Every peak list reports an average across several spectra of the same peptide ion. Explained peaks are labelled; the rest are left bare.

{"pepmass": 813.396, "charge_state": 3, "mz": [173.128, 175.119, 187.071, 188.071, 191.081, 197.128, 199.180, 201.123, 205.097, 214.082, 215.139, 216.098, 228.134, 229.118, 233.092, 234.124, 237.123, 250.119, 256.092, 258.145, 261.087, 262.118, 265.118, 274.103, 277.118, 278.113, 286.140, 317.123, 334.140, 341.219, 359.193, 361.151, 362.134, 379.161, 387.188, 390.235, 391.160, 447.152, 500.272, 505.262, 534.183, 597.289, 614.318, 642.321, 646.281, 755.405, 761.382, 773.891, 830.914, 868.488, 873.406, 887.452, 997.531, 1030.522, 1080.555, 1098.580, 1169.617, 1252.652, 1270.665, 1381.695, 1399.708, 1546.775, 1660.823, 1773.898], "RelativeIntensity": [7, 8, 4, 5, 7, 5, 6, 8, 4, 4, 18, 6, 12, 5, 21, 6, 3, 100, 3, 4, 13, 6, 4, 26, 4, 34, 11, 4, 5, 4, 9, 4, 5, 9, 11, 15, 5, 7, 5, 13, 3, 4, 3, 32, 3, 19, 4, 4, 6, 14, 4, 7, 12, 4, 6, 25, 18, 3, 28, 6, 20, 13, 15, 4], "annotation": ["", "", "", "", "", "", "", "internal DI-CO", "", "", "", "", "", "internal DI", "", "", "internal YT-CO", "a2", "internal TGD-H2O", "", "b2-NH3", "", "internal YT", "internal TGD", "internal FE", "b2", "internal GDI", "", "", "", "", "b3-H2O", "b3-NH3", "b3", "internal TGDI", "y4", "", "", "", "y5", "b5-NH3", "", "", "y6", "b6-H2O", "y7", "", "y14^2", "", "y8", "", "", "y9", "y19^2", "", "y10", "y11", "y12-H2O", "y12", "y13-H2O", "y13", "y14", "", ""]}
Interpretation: NYTGDILN(+0.98)FETATELLHDSGVK - 0.95
PTMs: deamidation on N8 | Formula: C107H164N26O39 | Calculated mass: 2437.1649 Da | Intensity explained: 69% | Organism: Escherichia coli

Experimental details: Organism: Escherichia coli. The fragments were produced by HCD.